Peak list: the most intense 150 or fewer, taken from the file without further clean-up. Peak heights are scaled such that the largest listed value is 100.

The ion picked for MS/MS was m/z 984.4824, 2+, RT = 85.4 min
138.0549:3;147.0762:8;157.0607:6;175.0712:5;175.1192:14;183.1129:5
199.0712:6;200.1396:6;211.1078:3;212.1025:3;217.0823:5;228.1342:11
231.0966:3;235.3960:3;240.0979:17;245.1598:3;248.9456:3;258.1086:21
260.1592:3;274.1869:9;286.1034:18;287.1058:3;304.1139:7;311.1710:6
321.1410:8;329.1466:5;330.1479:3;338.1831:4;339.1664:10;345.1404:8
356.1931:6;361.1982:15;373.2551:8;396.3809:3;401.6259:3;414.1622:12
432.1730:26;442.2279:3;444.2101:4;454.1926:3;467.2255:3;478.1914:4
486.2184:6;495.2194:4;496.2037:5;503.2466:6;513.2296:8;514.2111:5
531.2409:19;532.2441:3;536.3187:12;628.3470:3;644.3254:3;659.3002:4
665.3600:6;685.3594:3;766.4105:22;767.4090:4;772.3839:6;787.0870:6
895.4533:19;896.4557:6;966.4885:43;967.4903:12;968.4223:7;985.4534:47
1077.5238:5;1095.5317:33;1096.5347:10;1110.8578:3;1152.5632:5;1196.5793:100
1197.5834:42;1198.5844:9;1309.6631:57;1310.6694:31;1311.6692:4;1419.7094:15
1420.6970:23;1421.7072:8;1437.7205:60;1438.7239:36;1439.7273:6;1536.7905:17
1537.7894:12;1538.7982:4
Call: SSEQVQLTEAETEYVVR [99%]
Modifications: none
Elemental formula: C83H134N22O33
Calculated mass: 1966.9484 Da
Precursor mass error: +1.0 ppm
Share of listed intensity explained: 82%
Cleavages seen: 15 of 16
Neutral mass: 1966.950 Da
Order not fixed by the main ion series: none
Assignments: 147.0762 (a2), 157.0607 (b2-18), 175.0712 (b2), 175.1192 (y1), 199.0712 (SE-18 internal), 200.1396 (QV-28 internal), 217.0823 (SE internal), 228.1342 (QV internal), 231.0966 (TE internal), 240.0979 (EQ-18 internal), 258.1086 (EQ internal), 274.1869 (y2), 286.1034 (b3-18), 287.1058 (b3-18 M+1), 304.1139 (b3), 345.1404 (SEQ internal), 356.1931 (QVQ internal), 373.2551 (y3), 414.1622 (b4-18), 432.1730 (b4), 444.2101 (SEQV internal), 503.2466 (a5), 513.2296 (b5-18), 514.2111 (b5-17), 531.2409 (b5), 532.2441 (b5 M+1), 536.3187 (y4), 659.3002 (b6), 665.3600 (y5), 766.4105 (y6), 767.4090 (y6 M+1), 772.3839 (b7), 895.4533 (y7), 896.4557 (y7 M+1), 966.4885 (y8), 967.4903 (y8 M+1), 1077.5238 (y9-18), 1095.5317 (y9), 1096.5347 (y9 M+1), 1196.5793 (y10), 1197.5834 (y10 M+1), 1198.5844 (y10 M+2), 1309.6631 (y11), 1310.6694 (y11 M+1), 1311.6692 (y11 M+2), 1419.7094 (y12-18), 1420.6970 (y12-17), 1421.7072 (y12-17 M+1), 1437.7205 (y12), 1438.7239 (y12 M+1), 1439.7273 (y12 M+2), 1536.7905 (y13), 1537.7894 (y13 M+1), 1538.7982 (y13 M+2)

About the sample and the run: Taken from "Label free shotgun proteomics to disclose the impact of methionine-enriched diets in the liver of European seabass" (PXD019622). Sampled organism(s): Dicentrarchus labrax. Conditions of this sample: material: liver; time: 85 days of feeding. The protease here was trypsin. What were the spectra measured on? Q Exactive.